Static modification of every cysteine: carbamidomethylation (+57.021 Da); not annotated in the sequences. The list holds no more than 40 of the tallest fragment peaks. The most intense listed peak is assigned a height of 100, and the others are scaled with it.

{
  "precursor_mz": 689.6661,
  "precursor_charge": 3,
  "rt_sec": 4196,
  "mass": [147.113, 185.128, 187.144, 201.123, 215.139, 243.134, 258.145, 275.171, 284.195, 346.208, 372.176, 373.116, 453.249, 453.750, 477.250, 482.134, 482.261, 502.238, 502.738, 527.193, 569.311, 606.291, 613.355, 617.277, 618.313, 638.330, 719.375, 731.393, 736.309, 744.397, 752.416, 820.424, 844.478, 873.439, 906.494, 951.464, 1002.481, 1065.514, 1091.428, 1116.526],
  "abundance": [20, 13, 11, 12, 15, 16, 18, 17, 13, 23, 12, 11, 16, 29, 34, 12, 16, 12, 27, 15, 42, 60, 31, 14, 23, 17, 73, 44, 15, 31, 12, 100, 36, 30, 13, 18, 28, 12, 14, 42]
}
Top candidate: KIEELMEENMTLEMAQK
Est. probability: 0.99
PTMs: none
Molecular formula: C86H147N21O31S3
Calculated mass: 2065.9734 Da
Matched intensity: 61%
Cleavages seen: 12 of 16
Protein: Girdin (CCDC88A, Q3V6T2)
Location: 404-420
Species: Homo sapiens
Precursor neutral mass: 2065.976 Da
Matched peaks:
147.113 → y1
187.144 → int TL-CO
215.139 → int TL
243.134 → int IE
258.145 → y2-NH3
275.171 → y2
346.208 → y3
372.176 → int IEE
477.250 → y4
482.261 → b4-H2O
606.291 → y5
613.355 → b5
719.375 → y6
744.397 → b6
820.424 → y7
873.439 → b7
951.464 → y8
1002.481 → b8
1065.514 → y9
1116.526 → b9

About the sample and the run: Derived from Homo sapiens. The protease here was trypsin. Fragmentation mode: HCD.